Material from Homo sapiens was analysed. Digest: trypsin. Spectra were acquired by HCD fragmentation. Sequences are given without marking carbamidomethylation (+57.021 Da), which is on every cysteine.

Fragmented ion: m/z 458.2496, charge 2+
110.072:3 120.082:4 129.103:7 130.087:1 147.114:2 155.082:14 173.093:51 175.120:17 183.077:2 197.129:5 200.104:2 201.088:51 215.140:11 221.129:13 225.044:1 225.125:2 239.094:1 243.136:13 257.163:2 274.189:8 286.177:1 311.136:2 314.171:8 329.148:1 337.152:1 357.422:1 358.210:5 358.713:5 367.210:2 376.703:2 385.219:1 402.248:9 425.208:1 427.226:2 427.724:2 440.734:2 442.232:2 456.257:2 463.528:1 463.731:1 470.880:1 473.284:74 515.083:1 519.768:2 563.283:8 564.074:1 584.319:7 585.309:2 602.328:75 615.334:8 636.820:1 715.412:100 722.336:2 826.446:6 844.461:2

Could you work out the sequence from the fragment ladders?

The precursor's neutral mass is 914.485 Da, given m/z 458.2496 and charge 2+.

For the y series, read from the C-terminus and start from water plus a proton (19.018):
y1 175.120: +156.102 = R
y2 274.189: +99.069 = V
y3 402.248: +128.059 = Q
y4 473.284: +71.036 = A
y5 602.328: +129.044 = E
y6 715.412: +113.084 = L/I
y7 844.461: +129.049 = maybe E
MH+ minus the last y ion: 71.03 = A

b series read N-terminus first; origin at a proton (1.007):
b2 201.088: +200.081 = a mass that would fit A + E
b3 314.171: +113.083 = L/I

These singly charged ions give only part of the sequence: A<129.049>LEAQVR. L = Leu or Ile.

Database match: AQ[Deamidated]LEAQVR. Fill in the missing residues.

129.049 = Q[Deamidated] (calculated 129.043)
Total: 914.482 Da calculated, 914.485 Da from the precursor.

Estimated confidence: almost certain
Labelled peaks: [(715.412, "y6"), (602.328, "y5"), (473.284, "y4"), (201.088, "b2"), (173.093, "a2"), (175.120, "y1"), (243.136, "int(Q[Deamidated]L)"), (215.140, "int(Q[Deamidated]L-CO)"), (402.248, "y3"), (274.189, "y2"), (314.171, "b3"), (584.319, "y5-H2O"), (826.446, "y7-H2O"), (358.210, "y6^2"), (311.136, "int(EAQ-H2O)"), (442.232, "int(LEAQ)"), (257.163, "y2-NH3"), (844.461, "y7"), (200.104, "int(AQ)"), (456.257, "y4-NH3"), (183.077, "b2-H2O"), (329.148, "int(EAQ)"), (385.219, "y3-NH3"), (286.177, "a3"), (425.208, "b4-H2O")]